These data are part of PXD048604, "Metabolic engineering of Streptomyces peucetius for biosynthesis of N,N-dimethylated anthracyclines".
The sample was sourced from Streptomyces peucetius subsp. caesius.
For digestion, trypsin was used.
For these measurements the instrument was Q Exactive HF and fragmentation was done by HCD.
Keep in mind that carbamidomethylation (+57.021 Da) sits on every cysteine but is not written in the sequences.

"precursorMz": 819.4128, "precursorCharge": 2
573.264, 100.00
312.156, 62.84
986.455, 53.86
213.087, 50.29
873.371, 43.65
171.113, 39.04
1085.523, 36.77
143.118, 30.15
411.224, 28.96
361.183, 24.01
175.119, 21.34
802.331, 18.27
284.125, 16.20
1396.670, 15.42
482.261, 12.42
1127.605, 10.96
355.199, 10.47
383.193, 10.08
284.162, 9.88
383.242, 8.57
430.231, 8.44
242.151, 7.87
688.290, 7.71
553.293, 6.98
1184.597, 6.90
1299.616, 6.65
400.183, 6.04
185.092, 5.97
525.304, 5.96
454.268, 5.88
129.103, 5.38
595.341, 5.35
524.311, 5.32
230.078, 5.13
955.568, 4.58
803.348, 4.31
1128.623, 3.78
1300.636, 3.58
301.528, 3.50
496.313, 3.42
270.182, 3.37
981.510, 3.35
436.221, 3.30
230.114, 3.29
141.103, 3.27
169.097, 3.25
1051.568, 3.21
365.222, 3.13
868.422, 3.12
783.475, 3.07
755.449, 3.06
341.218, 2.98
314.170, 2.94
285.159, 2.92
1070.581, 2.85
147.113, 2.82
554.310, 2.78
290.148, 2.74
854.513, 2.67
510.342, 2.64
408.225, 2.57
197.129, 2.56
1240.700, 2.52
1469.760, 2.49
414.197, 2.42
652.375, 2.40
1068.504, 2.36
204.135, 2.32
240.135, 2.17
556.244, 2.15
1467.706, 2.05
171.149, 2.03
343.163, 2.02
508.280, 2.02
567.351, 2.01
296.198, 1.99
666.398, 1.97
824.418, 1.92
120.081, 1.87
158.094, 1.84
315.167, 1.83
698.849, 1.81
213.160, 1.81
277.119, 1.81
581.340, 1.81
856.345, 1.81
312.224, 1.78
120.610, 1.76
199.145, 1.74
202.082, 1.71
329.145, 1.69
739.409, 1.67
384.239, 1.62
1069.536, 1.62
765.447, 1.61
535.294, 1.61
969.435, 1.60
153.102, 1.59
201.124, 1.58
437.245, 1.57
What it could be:
1. AVAPDVVIANDPDADR 0.99
Modifications: none
Chemical formula: C69H112N20O26
Mass error: +3.3 ppm
Explained intensity: 77%
Backbone bonds with an ion: 13 of 15
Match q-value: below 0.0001
Organism: Streptomyces peucetius
Measured neutral mass: 1636.811 Da
Order not fixed by the main ion series: A1-V2, P12-D13
Identified fragments:
* 141.103 = internal AP-CO
* 143.118 = a2
* 153.102 = b2-H2O
* 158.094 = y1-NH3
* 169.097 = internal AP
* 171.113 = b2
* 171.149 = internal VV-CO
* 175.119 = y1
* 185.092 = internal PD-CO
* 199.145 = internal VV
* 202.082 = internal ND-CO
* 213.087 = internal PD
* 213.160 = internal VI
* 230.078 = internal ND
* 242.151 = b3
* 284.125 = internal APD
* 290.148 = y2
* 312.156 = internal PDV
* 314.170 = internal DVV
* 361.183 = y3
* 383.193 = internal VAPD
* 411.224 = internal PDVV
* 414.197 = internal IAND
* 436.221 = b5-H2O
* 524.311 = internal PDVVI
* 525.304 = a6
* 535.294 = b6-H2O
* 553.293 = b6
* 573.264 = y5
* 595.341 = internal PDVVIA
* 688.290 = y6
* 765.447 = b8
* 802.331 = y7
* 856.345 = y8-NH3
* 873.371 = y8
* 969.435 = y9-NH3
* 986.455 = y9
* 1068.504 = y10-NH3
* 1085.523 = y10
* 1184.597 = y11
* 1299.616 = y12
* 1396.670 = y13
* 1467.706 = y14